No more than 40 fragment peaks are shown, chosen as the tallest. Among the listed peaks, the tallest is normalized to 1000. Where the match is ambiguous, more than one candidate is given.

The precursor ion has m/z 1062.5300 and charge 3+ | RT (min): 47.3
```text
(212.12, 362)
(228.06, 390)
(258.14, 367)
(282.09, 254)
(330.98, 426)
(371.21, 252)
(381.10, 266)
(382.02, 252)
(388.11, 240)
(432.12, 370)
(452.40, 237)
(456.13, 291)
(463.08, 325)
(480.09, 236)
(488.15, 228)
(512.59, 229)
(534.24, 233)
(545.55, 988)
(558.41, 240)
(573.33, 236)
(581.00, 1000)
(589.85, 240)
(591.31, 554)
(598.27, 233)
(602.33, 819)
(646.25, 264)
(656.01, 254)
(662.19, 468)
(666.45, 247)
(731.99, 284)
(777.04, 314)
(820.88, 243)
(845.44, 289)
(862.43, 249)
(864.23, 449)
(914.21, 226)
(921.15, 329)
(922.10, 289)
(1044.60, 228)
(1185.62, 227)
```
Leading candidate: QTHLTPLASGTALGSFGLTEPNAGSDAGGTQTK - very likely
Modified residues: none
Molecular formula: C135H217N39O50
Error: +1.4 ppm
Explained intensity: 47%
Bond coverage: 13 of 32
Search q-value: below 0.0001
Protein match: Probable acyl-CoA dehydrogenase YngJ (yngJ, O34421)
Residues: 108-140
Precursor neutral mass: 3184.568 Da
Ion assignments:
b8^2	432.12
b4-17	463.08
b4	480.09
y5	534.24
b5	581.00
b12^2	589.85
y6	591.31
y13^2	602.33
b13^2	646.25
y7	662.19
y8	777.04
b17^2	820.88
b8-17	845.44
b8	862.43
y9	864.23
y10	921.15

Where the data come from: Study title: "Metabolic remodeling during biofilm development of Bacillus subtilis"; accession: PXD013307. Sample: Bacillus subtilis subsp. subtilis NCIB 3610 = ATCC 6051 = DSM 10. Sample conditions: strain: NCIB 3610; material: pellicle biofilm cells; time: 28 h. Proteins were digested with trypsin. Fragmentation used: HCD. Fragments were measured at unit resolution, so match them within 0.5 m/z.